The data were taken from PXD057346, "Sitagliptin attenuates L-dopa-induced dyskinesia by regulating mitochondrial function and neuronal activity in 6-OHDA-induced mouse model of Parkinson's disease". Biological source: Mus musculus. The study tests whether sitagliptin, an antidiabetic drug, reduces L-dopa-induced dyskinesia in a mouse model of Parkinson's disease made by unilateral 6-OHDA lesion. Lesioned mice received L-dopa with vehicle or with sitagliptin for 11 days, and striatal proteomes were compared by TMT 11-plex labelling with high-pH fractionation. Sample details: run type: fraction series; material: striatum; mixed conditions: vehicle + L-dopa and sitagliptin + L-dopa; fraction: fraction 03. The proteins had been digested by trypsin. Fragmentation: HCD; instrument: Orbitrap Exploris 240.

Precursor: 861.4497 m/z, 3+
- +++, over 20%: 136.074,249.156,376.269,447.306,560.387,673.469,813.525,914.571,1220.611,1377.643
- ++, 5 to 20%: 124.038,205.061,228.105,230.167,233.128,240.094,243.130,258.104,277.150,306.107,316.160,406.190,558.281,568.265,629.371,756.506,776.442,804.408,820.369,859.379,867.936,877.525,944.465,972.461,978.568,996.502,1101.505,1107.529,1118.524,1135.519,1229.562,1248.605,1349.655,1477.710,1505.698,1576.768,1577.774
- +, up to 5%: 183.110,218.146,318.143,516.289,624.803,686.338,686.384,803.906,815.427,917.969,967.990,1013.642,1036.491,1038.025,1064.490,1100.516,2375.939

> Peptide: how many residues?
Its length is 20 residues.

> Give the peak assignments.
376.27 is y1 +K[+229.1629] | 447.31 is y2 +A | 560.39 is y3 +L | 673.47 is y4 +L | 877.53 is y6 +GM[+15.9949] | 978.57 is y7 +T | 277.15 is b2 +YL | 406.19 is b3 +E | 820.37 is b6 +EER | 1064.49 is b8 +PF | 1135.52 is b9 +A | 568.27 is b9^2+ | 1248.61 is b10 +I | 624.80 is b10^2+ | 1377.64 is b11 +E | 1505.70 is b12 +Q | 756.51 is y5-64 | 813.53 is y6-64 | 914.57 is y7-64 | 1013.64 is y8-64 | 249.16 is a2 | 1036.49 is a8 | 1107.53 is a9 | 1220.61 is a10 | 1349.66 is a11 | 1477.71 is a12 | 205.06 is internal GM[+15.9949] | 240.09 is internal EQ-18 | 243.13 is internal LE | 258.10 is internal EQ | 306.11 is internal TGM[+15.9949] | 316.16 is internal PFA | 318.14 is internal GM[+15.9949]L | 558.28 is internal PFAIE | 686.34 is internal PFAIEQ | 136.07 is imm Y | 230.17 is tag ion

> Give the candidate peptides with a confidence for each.
YLEEERPFAIEQVTGM[+15.9949]LLAK[+229.1629] 0.99

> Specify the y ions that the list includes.
y1, y2, y3, y4, y6 and y7.

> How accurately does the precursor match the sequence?
The calculated m/z comes out at 861.4628, for an error of -15.2 ppm.

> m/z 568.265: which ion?
The annotation at m/z 568.265 is b9^2+, which stands for the first 9 residues (YLEEERPFA), charge 2+.